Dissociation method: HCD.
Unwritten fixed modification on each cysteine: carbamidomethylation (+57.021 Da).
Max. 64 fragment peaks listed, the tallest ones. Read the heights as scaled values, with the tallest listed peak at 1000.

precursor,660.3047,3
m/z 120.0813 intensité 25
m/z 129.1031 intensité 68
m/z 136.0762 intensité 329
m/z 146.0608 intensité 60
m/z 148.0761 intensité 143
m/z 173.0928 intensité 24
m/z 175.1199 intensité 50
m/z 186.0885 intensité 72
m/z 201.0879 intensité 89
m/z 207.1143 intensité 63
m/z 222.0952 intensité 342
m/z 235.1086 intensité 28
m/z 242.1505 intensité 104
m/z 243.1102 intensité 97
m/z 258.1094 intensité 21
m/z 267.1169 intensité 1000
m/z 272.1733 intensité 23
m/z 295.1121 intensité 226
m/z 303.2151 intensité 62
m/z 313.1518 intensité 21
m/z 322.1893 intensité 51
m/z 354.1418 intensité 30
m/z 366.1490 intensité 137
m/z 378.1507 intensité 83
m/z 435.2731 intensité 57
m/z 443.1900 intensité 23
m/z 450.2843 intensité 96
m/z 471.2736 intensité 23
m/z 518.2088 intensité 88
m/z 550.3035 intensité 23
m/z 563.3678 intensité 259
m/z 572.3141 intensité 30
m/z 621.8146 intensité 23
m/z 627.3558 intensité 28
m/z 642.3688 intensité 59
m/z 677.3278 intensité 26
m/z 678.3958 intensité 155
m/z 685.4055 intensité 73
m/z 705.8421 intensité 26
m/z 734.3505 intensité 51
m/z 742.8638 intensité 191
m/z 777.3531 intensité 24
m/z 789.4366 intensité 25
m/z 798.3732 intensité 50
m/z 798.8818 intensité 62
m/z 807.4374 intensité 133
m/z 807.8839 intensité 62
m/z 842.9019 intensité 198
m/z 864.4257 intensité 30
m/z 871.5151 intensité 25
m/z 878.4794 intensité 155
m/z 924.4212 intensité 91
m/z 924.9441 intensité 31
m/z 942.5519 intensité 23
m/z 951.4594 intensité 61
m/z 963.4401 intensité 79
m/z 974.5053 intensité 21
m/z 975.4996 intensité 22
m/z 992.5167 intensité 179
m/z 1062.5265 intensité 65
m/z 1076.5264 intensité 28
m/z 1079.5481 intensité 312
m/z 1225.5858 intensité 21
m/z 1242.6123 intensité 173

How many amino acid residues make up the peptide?
The peptide has 17 residues.

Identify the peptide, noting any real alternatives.
MYAEGGQYSNAEDIFRK
Probability correct: 99%

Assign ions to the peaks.
303.2151 y2; 450.2843 y3; 563.3678 y4; 678.3958 y5; 807.4374 y6; 878.4794 y7; 992.5167 y8; 1079.5481 y9; 1242.6123 y10; 621.8146 y10 2+; 742.8638 y13 2+; 842.9019 y15 2+; 295.1121 b2; 366.1490 b3; 129.1031 y1-H2O; 789.4366 y6-H2O; 974.5053 y8-H2O; 975.4996 y8-NH3; 1062.5265 y9-NH3; 1225.5858 y10-NH3; 677.3278 y11-NH3 2+; 705.8421 y12-NH3 2+; 734.3505 y13-NH3 2+; 798.3732 y14-H2O 2+; 267.1169 a2; 173.0928 AE-CO internal; 186.0885 GQ internal; 201.0879 AE internal; 207.1143 YA-CO internal; 235.1086 YA internal; 243.1102 GGQ internal; 258.1094 AEG internal; 120.0813 imm F; 136.0762 imm Y; 798.8818 y14-H2O 2+ iso1

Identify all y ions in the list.
y2, y3, y4, y5, y6, y7, y8, y9, y10, y13 and y15.

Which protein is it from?
Interferon-induced protein with tetratricopeptide repeats 5 (IFIT5, Q13325), residues 347 to 363.

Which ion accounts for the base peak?
m/z 267.1169 represents a2, namely the first 2 residues (MY), charge 1+, minus CO.